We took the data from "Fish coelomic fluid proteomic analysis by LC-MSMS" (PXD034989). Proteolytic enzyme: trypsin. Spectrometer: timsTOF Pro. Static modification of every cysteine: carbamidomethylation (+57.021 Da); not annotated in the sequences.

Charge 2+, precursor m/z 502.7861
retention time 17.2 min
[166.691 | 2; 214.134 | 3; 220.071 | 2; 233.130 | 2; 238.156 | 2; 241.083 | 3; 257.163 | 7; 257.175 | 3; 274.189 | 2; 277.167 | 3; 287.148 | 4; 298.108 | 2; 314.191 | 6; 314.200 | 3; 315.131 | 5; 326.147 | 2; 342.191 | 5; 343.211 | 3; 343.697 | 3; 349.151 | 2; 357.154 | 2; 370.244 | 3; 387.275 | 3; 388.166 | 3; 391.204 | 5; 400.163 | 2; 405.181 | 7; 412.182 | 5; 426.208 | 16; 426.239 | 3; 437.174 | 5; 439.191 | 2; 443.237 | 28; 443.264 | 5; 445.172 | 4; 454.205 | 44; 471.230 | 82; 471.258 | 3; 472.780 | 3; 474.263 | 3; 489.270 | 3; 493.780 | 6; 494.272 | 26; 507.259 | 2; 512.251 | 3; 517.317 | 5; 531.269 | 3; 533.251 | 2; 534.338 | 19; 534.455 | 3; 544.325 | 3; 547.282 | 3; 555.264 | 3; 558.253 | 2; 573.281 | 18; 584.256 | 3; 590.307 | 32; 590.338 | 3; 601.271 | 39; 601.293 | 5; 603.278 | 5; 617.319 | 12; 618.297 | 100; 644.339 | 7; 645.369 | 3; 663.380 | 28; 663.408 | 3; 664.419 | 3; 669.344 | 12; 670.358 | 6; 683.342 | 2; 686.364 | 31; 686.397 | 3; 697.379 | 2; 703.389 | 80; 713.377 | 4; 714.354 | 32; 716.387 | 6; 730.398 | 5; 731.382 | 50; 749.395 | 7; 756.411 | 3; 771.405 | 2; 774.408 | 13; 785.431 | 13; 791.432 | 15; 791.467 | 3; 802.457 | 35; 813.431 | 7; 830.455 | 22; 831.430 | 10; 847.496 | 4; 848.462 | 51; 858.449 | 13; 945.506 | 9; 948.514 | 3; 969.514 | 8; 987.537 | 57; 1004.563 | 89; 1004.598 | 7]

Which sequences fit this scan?
RGQEFLVR
Certainty: high, 99%
Close rivals: none close

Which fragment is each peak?
214.134	b2+
257.163	y2-NH3+
274.189	y2+
314.191	a3+
315.131	internal GQE
342.191	b3+
370.244	y3-NH3+
387.275	y3+
443.237	a4+
454.205	b4-NH3+
471.230	b4+
489.270	internal EFLV
493.780	parent-H2O++
494.272	parent-NH3++
517.317	y4-NH3+
534.338	y4+
590.307	a5+
601.271	b5-NH3+
618.297	b5+
645.369	y5-H2O+
663.380	y5+
703.389	a6+
713.377	b6-H2O+
714.354	b6-NH3+
731.382	b6+
774.408	y6-NH3+
791.432	y6+
802.457	a7+
813.431	b7-NH3+
830.455	b7+
831.430	y7-NH3+
848.462	y7+
1004.563	parent+

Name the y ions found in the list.
y2, y3, y4, y5, y6 and y7.

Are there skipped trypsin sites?
Yes: after R1 (1 in all).